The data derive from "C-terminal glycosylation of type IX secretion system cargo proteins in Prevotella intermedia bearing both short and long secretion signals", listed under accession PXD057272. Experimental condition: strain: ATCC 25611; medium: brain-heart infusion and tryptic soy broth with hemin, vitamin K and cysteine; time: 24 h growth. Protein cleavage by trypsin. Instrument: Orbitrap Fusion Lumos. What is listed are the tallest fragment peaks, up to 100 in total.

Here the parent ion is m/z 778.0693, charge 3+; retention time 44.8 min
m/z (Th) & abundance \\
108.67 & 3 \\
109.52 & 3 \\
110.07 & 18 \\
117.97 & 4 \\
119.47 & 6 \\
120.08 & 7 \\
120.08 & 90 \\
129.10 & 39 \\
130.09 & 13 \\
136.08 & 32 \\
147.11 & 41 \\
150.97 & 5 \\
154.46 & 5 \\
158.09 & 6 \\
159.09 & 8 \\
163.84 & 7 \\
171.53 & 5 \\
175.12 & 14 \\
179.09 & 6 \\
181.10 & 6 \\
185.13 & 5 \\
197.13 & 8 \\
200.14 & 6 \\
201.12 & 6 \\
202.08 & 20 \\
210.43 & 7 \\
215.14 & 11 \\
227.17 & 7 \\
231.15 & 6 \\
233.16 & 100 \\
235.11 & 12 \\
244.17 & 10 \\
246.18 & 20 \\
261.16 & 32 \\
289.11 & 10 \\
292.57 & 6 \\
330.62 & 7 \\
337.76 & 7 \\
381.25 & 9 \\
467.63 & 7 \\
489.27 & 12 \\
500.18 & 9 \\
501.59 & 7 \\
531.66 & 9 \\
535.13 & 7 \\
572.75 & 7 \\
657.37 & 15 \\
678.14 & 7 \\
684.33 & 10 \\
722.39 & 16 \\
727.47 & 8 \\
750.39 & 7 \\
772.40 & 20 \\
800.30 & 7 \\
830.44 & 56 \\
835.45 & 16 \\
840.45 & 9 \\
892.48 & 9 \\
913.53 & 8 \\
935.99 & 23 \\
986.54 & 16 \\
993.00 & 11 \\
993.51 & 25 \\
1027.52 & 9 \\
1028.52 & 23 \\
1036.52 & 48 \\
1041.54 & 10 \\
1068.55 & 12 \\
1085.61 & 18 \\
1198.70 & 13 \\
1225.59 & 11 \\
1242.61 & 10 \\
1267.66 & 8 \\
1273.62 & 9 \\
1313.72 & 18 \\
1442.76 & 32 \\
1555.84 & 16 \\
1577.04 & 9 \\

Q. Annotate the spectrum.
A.
immonium F: 120.08
y(1)-H2O: 129.10
y(1)-NH3: 130.09
y(1): 147.11
internal-SN: 202.08
a(2): 233.16
internal-FS: 235.11
y(2): 246.18
b(2): 261.16
internal-SNS: 289.11
y(4): 489.27
y(11)++: 657.37
internal-PPFNEV: 684.33
parent-NH3+++: 772.40
y(7): 830.44
y(14)++: 835.45
y(15)++: 892.48
y(16)++: 935.99
y(8): 986.54
y(17)++: 993.00
y(18)-H2O++: 1027.52
y(18)++: 1036.52
y(9): 1085.61
y(10): 1198.70
y(11): 1313.72
y(12): 1442.76
y(13): 1555.84

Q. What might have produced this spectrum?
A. LFSNSNNLEDIVRPPFNEVK, 0.99

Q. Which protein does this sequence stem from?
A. Type I restriction enzyme endonuclease subunit (PI172_2483, A0AAD1BM77), residues 651 to 670 (not unique: other genes encoding it, 3).

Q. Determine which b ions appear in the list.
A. b2.